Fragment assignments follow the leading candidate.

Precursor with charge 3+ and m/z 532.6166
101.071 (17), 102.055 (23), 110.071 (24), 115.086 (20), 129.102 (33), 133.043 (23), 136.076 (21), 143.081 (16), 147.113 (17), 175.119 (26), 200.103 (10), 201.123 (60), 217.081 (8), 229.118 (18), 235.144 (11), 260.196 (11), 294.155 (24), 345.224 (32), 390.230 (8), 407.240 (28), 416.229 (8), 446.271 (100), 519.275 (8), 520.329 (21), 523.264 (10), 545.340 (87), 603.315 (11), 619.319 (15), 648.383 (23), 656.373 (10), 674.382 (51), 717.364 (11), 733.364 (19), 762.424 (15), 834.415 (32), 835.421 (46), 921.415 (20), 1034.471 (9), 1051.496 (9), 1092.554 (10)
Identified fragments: {"y1 +R": 175.119, "y3 +GI": 345.224, "y4 +T": 446.271, "y5 +V": 545.340, "y6 +E": 674.382, "y7 +C[Carbamidomethyl]": 834.415, "b3 +GVH": 294.155, "b4 +I": 407.240, "b5 +I": 520.329, "b6 +Q": 648.383, "b7 +N": 762.424, "b9 +C[Carbamidomethyl]E": 1051.496, "y6-H2O": 656.373, "b9-NH3": 1034.471, "a2": 129.102, "internal VT": 201.123, "internal EV": 229.118, "imm Q": 101.071, "imm E": 102.055, "imm H": 110.071, "imm C(cam)": 133.043}
Assignment: GVHIIQNC[Carbamidomethyl]EVTGIR, 0.99
Molecular formula: C67H114N22O21S; Calculated mass: 1594.8250 Da; Precursor error: +1.9 ppm; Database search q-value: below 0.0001; Observed mass: 1594.828 Da

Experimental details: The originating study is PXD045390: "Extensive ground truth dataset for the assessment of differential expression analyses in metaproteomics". The digesting enzyme was trypsin. Spectra from Orbitrap Exploris 480, fragmentation method HCD.